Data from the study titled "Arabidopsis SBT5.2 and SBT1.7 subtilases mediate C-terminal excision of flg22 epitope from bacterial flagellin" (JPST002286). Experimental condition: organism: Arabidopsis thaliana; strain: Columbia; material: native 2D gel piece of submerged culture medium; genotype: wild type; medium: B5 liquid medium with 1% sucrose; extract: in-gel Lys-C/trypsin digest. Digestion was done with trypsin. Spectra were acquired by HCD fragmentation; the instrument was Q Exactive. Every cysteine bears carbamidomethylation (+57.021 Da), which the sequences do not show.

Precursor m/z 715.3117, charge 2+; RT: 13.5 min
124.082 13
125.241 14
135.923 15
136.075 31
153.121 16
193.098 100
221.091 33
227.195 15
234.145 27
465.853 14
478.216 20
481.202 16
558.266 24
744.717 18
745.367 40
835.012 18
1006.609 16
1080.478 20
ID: GYESTM[+15.9949]GPIDESK
Probability correct: 0.90
Lower-ranked matches: none
Modifications: oxidation on M6 | Molecular formula: C59H92N14O25S | Precursor mass error: +0.7 ppm | Share of listed intensity explained: 60% | Bond coverage: 5 of 12 | Precursor neutral mass: 1428.609 Da
Marked peaks:
234.145: y2 +SK
478.216: y4 +DE
745.367: y7 +GPI
1080.478: y10 +STM[+15.9949]
221.091: b2 +GY
193.098: a2
136.075: imm(Y)